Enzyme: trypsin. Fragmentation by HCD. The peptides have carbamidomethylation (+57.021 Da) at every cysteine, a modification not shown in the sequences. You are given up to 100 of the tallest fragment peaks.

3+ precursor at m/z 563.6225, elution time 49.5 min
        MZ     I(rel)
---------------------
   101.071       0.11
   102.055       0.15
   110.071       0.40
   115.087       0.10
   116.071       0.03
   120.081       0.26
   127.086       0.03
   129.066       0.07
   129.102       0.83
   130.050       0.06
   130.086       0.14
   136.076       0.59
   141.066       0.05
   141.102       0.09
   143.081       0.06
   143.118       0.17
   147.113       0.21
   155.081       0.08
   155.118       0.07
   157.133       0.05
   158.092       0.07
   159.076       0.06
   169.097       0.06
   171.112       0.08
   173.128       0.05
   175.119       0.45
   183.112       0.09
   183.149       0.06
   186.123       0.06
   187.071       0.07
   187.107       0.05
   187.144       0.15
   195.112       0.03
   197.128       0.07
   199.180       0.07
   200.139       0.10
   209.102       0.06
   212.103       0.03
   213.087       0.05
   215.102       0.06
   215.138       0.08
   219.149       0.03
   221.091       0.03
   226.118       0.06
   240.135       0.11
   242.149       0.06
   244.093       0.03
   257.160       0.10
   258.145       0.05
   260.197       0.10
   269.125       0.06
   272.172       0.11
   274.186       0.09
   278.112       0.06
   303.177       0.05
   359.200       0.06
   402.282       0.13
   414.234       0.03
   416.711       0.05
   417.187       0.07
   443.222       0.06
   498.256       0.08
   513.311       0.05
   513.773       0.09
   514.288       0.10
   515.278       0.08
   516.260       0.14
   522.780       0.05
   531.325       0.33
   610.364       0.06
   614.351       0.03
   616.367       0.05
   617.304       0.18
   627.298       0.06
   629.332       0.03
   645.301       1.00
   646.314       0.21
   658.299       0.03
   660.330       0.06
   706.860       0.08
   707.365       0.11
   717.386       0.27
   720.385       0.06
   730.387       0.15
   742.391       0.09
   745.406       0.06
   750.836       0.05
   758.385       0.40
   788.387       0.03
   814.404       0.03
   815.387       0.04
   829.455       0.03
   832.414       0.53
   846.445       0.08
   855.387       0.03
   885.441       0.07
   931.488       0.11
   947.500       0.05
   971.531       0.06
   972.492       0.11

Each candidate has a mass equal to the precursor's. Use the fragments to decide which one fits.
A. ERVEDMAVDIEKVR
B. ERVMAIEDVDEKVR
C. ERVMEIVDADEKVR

Answer C: ERVMEIVDADEKVR. b and y ions matched in the spectrum: 4 for A, 6 for B and 13 for C.

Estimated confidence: 0.90
Peak assignments: {"y1": 175.12, "y2": 274.19, "y3": 402.28, "y4": 531.33, "y6": 717.39, "y6++": 359.20, "y7": 832.41, "y7++": 416.71, "y8": 931.49, "b4": 516.26, "b5": 645.30, "b6": 758.39, "b8": 972.49, "y1-NH3": 158.09, "y2-NH3": 257.16, "y4-H2O": 513.31, "y5-NH3": 629.33, "y7-H2O": 814.40, "y7-NH3": 815.39, "b2-NH3": 269.13, "b4-H2O": 498.26, "b5-H2O": 627.30, "a1": 102.06, "a5": 617.30, "a6": 730.39}